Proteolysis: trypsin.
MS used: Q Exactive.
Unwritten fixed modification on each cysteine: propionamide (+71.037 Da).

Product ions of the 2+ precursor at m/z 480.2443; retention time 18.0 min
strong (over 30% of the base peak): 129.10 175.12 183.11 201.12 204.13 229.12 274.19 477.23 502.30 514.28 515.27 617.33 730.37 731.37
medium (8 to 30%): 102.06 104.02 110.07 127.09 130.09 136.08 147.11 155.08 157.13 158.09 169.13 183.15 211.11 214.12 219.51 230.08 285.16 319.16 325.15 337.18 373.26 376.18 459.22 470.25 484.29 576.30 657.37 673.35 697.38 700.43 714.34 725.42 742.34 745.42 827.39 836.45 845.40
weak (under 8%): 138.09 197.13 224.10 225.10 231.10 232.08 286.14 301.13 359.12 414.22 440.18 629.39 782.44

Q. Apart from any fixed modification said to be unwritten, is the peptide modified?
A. Nope.

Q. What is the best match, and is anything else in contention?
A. EVNDEVVR 99%

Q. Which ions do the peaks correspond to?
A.
201.12	a2
731.37	y6
175.12	y1
617.33	y5
502.30	y4
229.12	b2
274.19	y2
373.26	y3
714.34	y6-17
211.11	b2-18
102.06	a1
325.15	b3-18
484.29	y4-18
158.09	y1-17
359.12	int. NDE
440.18	b4-18

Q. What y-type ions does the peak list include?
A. y1, y2, y3, y4, y5 and y6.

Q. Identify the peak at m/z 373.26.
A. It is y3 at m/z 373.26: the last 3 residues (VVR), charge 1+.